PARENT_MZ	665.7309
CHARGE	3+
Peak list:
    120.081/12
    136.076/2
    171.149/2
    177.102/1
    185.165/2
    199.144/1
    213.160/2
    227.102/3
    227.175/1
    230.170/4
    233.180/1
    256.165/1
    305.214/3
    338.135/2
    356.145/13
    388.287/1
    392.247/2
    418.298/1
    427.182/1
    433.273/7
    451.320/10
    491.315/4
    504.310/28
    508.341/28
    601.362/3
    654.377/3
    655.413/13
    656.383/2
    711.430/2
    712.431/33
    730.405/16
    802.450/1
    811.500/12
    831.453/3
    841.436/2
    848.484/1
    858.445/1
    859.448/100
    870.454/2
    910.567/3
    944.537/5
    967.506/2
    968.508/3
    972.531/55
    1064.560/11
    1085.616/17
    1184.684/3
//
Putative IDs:
#1 (+304.21)-QAPEEILVVGFGK(+304.21): 99%
Monoisotopic mass: 1994.1698 Da; Matched intensity: 90%; Cleavages seen: 12 of 12; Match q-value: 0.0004; Taxon: Python bivittatus; Order taken from the database: none
Peak labels: 120.081 is imm F | 171.149 is internal VV-CO | 185.165 is internal LV-CO | 199.144 is internal VV | 213.160 is internal LV | 227.102 is internal PE | 227.175 is internal IL | 256.165 is internal VVG | 305.214 is whole tag | 338.135 is internal PEE-H2O | 356.145 is internal PEE | 427.182 is internal APEE | 433.273 is b1 | 451.320 is y1 | 491.315 is y2-NH3 | 504.310 is b2 | 508.341 is y2 | 601.362 is b3 | 655.413 is y3 | 712.431 is y4 | 730.405 is b4 | 811.500 is y5 | 831.453 is a5 | 841.436 is b5-H2O | 859.448 is b5 | 910.567 is y6 | 944.537 is a6 | 972.531 is b6 | 1085.616 is b7 | 1184.684 is b8

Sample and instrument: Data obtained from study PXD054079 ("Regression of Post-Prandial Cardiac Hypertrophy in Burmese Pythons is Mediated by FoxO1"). Sample organism: Python bivittatus. Ventricle lysed in SDS buffer, reduced/alkylated, SP3 digestion with Lys-C/trypsin, TMTpro 16-plex labelling, high-pH reversed-phase fractionation into 12 fractions, nano C18 LC on Q Exactive HF-X, HCD MS2 data-dependent top-15. Conditions of this sample: material: heart ventricle tissue; mixed: pooled feeding timepoints (TMT multiplex). Proteolysis was carried out with trypsin. For these measurements the instrument was Q Exactive HF-X. These are deconvoluted peaks, so an ion of higher charge, the precursor included, can appear at its 1+ m/z.